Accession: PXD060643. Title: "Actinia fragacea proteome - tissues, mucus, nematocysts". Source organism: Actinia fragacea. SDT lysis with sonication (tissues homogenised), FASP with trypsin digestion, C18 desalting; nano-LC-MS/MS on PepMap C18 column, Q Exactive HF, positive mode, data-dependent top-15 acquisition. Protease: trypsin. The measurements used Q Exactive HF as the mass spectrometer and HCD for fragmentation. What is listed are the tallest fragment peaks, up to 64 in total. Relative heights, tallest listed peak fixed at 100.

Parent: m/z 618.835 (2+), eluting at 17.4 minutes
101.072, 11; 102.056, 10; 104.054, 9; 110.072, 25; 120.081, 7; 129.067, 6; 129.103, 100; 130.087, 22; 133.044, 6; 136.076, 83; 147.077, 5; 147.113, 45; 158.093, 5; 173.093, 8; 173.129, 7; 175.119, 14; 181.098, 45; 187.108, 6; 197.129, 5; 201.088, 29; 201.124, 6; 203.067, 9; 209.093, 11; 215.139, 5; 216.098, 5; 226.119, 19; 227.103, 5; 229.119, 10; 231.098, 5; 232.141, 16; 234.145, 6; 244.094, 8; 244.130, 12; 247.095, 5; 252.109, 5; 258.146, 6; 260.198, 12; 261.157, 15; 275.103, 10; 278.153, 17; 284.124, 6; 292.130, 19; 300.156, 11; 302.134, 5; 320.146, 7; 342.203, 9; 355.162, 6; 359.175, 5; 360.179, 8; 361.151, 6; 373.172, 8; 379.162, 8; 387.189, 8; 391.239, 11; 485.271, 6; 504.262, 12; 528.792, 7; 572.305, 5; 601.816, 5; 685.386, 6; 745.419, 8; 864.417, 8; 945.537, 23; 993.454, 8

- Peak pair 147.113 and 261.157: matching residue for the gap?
  Gap of 114.044 observed, consistent with residue mass 114.043 for asparagine (N).

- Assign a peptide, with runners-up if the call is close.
  YQSLKDQLNK [98%]

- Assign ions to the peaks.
  * 101.072 = imm. Q
* 129.103 = y1-H2O
* 130.087 = y1-NH3
* 136.076 = imm. Y
* 147.113 = y1
* 244.130 = y2-NH3
* 261.157 = y2
* 275.103 = b2-NH3
* 292.130 = b2
* 361.151 = b3-H2O
* 379.162 = b3
* 485.271 = y4-NH3
* 528.792 = y9-NH3^2
* 745.419 = y6
* 945.537 = y8

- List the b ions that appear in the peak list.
  b2 and b3.

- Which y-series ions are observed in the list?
  y1, y2, y6 and y8.

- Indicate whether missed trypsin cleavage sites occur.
  Missed after K5; count 1.

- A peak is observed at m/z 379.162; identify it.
  m/z 379.162 is labelled b3, which refers to the first 3 residues (YQS), charge 1+.